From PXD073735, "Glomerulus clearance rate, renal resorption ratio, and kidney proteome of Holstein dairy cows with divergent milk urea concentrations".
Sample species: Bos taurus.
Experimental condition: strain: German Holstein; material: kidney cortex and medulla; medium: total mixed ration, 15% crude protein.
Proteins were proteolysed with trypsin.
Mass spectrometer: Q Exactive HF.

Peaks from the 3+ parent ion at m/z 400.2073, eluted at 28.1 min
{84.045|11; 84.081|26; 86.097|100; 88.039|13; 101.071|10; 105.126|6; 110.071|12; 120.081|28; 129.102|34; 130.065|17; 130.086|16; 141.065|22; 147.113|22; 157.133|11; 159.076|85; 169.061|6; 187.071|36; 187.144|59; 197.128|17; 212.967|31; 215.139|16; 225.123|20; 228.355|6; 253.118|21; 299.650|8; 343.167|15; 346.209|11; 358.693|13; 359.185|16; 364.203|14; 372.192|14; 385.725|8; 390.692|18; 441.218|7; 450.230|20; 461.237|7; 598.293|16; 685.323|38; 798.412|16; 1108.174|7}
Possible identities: {"DALTLSHDAQK": "confident"}
Mods: none | Calculated mass: 1197.5990 Da | Precursor mass error: +0.9 ppm | Matched intensity: 70% | Cleavages seen: 8 of 10 | Taxon: Bos taurus | Neutral mass: 1197.600 Da
Fragment assignments: 147.113 y(1); 346.209 y(3); 461.237 y(4); 598.293 y(5); 299.650 y(5)++; 685.323 y(6); 343.167 y(6)++; 798.412 y(7); 450.230 y(8)++; 187.071 b(2); 129.102 y(1)-H2O; 130.086 y(1)-NH3; 169.061 b(2)-H2O; 88.039 a(1); 159.076 a(2); 187.144 int LT-CO; 197.128 int LT-H2O; 215.139 int LT; 84.045 imm(Q-NH3); 84.081 imm(K-NH3); 86.097 imm(L/I); 101.071 imm(Q); 110.071 imm(H)